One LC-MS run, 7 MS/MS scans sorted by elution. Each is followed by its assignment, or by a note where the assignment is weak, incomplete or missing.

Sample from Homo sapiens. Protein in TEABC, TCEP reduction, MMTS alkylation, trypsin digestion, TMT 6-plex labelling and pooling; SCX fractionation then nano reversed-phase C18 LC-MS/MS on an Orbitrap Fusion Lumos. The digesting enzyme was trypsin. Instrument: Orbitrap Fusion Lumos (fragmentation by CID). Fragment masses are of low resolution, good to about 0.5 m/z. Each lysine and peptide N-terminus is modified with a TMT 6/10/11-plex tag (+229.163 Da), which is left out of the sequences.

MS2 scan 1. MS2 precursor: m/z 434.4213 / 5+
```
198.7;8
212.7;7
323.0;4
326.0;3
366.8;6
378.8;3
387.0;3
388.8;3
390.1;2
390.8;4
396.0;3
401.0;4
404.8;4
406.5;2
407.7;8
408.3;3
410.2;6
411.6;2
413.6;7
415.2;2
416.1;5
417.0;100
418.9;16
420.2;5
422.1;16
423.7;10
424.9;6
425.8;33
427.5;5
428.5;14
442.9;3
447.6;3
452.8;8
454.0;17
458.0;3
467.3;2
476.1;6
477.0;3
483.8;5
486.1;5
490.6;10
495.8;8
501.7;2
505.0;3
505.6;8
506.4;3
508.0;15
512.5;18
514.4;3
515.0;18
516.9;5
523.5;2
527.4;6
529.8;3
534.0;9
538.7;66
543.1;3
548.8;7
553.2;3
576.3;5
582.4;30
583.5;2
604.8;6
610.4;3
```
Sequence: no reliable match

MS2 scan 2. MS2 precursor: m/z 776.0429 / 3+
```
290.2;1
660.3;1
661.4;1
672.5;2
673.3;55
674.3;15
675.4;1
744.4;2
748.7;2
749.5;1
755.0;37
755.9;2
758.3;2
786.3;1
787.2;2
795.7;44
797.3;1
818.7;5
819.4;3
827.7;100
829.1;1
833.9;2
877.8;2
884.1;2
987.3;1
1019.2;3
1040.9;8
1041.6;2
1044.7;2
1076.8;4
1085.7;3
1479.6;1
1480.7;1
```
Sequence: DVNDPMPNRGGNGLAP(ox)GEDR (speculative); alternatively DVNDPM(ox)PNRGGNGLAPGEDR (speculative)
The peaks do not settle the modification site.
Identified fragments (top candidate): 827.7 (y16^2), 673.3 (b4), 833.9 (b14^2), 1019.2 (b18^2), 1076.8 (b19^2), 1041.6 (y11-NH3), 674.3 (b4 13C)

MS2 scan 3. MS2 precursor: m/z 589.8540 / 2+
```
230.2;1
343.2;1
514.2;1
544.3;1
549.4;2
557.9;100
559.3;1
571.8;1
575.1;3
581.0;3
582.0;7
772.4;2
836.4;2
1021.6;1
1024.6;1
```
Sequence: INM(ox)AGAK (tentative); alternatively LNM(ox)AGAK (tentative)
These differ only by I and L, which have the same mass.
Identified fragments (top candidate): 575.1 (y4), 581.0 (prec-H2O^2)

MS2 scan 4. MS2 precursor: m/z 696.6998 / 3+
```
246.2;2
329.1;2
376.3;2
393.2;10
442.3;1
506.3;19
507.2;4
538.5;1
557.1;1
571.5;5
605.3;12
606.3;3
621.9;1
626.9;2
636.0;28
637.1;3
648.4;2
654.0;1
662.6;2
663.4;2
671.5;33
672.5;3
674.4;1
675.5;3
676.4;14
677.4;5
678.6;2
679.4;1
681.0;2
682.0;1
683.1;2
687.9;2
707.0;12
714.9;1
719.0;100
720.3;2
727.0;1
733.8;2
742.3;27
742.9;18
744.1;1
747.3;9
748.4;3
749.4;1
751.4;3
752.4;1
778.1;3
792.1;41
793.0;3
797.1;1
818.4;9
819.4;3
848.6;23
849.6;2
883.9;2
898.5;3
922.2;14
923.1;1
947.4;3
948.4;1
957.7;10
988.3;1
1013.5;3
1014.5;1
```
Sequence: HIEAAFDQEAAAVLM(ox)AR (firm)
Identified fragments: 246.2 (y2), 393.2 (y3), 506.3 (y4), 605.3 (y5), 676.4 (y6), 747.3 (y7), 818.4 (y8), 947.4 (y9), 751.4 (b5), 898.5 (b6), 1013.5 (b7), 571.5 (b8^2), 636.0 (b9^2), 671.5 (b10^2), 707.0 (b11^2), 742.3 (b12^2), 792.1 (b13^2), 848.6 (b14^2), 922.2 (b15^2), 957.7 (b16^2), 626.9 (b9-H2O^2), 606.3 (y5 13C), 677.4 (y6 13C), 748.4 (y7 13C), 752.4 (b5 13C), 819.4 (y8 13C), 948.4 (y9 13C), 1014.5 (b7 13C)

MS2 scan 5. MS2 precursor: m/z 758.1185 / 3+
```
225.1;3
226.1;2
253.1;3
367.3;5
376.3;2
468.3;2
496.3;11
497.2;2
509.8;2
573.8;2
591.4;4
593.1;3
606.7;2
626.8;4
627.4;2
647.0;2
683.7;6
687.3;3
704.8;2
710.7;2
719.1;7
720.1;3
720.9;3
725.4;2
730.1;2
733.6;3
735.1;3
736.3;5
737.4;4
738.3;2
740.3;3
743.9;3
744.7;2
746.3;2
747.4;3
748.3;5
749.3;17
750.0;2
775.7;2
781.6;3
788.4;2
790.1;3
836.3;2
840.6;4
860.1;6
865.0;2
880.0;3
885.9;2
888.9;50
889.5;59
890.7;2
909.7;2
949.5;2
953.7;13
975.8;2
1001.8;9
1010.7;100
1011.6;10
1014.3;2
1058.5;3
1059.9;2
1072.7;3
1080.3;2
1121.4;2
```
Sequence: unknown

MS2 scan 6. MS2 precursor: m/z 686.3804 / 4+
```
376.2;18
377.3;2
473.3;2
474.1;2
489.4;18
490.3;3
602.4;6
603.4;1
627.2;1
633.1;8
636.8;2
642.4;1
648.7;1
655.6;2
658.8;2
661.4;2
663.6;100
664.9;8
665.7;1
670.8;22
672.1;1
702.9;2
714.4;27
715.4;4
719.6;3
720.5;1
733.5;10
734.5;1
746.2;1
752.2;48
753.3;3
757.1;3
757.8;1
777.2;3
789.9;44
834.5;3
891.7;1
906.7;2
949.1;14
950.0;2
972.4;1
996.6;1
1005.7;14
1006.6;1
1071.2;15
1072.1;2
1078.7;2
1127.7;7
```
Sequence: no peptide assigned

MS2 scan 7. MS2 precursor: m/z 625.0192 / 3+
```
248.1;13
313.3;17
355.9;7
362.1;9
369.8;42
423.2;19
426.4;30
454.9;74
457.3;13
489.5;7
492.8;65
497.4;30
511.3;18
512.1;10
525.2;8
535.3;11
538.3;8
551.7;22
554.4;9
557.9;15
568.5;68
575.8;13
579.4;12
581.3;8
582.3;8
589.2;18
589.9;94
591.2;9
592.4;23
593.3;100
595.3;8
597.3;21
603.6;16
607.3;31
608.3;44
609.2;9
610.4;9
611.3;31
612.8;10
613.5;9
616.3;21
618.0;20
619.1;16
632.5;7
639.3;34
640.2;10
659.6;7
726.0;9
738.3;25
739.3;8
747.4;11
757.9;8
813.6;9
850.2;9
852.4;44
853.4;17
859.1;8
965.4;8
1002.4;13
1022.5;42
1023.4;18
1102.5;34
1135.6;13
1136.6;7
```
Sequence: not identified